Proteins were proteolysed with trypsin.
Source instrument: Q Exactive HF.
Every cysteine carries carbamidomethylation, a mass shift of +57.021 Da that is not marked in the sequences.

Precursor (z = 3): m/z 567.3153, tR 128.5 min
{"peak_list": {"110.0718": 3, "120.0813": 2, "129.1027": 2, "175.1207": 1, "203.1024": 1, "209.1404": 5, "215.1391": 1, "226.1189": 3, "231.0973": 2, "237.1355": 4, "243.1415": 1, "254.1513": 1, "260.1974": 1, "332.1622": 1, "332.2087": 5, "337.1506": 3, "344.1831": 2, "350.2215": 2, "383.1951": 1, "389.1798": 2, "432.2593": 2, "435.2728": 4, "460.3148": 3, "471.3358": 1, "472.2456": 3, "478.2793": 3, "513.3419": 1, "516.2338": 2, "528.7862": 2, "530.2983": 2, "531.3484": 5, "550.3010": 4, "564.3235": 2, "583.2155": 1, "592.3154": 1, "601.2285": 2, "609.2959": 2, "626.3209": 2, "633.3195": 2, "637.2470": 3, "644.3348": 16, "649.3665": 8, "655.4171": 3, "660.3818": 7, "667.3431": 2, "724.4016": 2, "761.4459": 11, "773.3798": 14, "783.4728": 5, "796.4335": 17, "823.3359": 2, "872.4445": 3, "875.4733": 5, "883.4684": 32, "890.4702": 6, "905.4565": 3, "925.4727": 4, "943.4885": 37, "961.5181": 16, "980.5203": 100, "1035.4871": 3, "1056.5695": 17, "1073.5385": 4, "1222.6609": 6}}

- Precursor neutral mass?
  The m/z less the proton mass (1.00728), all multiplied by 3, is 1698.924 Da.

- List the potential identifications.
  HVLQNKPSFVDFIR [99%]

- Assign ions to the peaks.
  imm H (110.0718), imm F (120.0813), y1 (175.1207), a2 (209.1404), b2 (237.1355), int PSF (332.1622), b3-H2O (332.2087), b3 (350.2215), y3 (435.2728), b4 (478.2793), y4 (550.3010), a5 (564.3235), b5 (592.3154), y5 (649.3665), y11-NH3++ (667.3431), y6 (796.4335), y7 (883.4684), y8 (980.5203), y10 (1222.6609)
Probably co-isolated: EAVTEILGIEPDREK [z=3] - y3 (432.2593), y5 (644.3348), y6 (773.3798), y8 (943.4885), y9 (1056.5695)